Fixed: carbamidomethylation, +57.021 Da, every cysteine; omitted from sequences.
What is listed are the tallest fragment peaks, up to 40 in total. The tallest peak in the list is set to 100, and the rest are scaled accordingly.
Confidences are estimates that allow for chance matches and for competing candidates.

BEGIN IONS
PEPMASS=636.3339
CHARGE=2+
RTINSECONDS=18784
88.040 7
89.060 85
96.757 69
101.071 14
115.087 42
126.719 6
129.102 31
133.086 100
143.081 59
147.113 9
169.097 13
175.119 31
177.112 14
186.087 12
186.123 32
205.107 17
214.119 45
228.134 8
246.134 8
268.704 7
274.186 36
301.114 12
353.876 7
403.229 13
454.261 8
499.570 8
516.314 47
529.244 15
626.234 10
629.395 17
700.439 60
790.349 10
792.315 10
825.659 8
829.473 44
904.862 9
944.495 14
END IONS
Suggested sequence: AAANDEAILEVR (almost certain)
Mass error: +1.2 ppm; Share of listed intensity explained: 51%; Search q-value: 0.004; From protein: 3-hydroxyisobutyryl-CoA hydrolase, mitochondrial (TRIADDRAFT_30551, B3S7F3); Peptide ends: one end was not made by the enzyme; Order not fixed by the main ion series: none
Matched peaks:
88.040,immonium D
115.087,a2
143.081,b2
175.119,y1
186.087,internal-AN
186.123,a3
214.119,b3
274.186,y2
301.114,internal-AND
403.229,y3
516.314,y4
626.234,b7-NH3
629.395,y5
700.439,y6
829.473,y7
944.495,y8

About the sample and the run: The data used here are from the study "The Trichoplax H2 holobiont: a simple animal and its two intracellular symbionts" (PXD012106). The sample was obtained from Trichoplax sp. H2. Digested with trypsin. Spectra from Q Exactive, fragmentation method HCD.